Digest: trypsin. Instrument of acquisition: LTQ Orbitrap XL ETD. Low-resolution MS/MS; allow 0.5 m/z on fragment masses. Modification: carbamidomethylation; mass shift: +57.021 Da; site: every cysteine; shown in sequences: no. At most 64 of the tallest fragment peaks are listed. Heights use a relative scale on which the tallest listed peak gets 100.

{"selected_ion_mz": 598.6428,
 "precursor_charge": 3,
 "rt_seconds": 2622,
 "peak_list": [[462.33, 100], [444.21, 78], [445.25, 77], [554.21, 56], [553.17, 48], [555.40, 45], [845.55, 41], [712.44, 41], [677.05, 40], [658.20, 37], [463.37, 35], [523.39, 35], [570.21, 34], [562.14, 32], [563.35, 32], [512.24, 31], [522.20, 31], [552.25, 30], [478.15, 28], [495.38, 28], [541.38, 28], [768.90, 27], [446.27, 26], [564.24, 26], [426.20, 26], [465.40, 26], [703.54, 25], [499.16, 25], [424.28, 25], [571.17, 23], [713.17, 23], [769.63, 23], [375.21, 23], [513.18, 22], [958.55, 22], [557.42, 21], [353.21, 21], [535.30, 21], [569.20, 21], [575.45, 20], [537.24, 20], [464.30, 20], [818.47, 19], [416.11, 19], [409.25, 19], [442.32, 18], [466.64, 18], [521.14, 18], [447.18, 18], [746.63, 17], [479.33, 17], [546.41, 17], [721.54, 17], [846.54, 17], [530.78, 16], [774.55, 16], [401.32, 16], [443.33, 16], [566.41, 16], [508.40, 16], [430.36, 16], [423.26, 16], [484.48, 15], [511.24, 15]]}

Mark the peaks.
353.21 b3-H2O; 375.21 y3; 442.32 b4; 462.33 y4; 463.37 y4+i; 537.24 y10(2+) or b11-H2O(2+); 546.41 b11(2+); 575.45 y5; 677.05 y13(2+); 712.44 y14(2+); 768.90 y15(2+); 818.47 y7

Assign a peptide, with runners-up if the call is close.
EQLAAAHAAIDQLSAER, probability 0.99

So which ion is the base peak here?
The annotation at m/z 462.33 is y4, which stands for the last 4 residues (SAER), charge 1+.

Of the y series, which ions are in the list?
y3, y4, y5, y7, y13, y14 and y15.

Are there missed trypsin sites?
The peptide contains none.

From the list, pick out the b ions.
b4 and b11.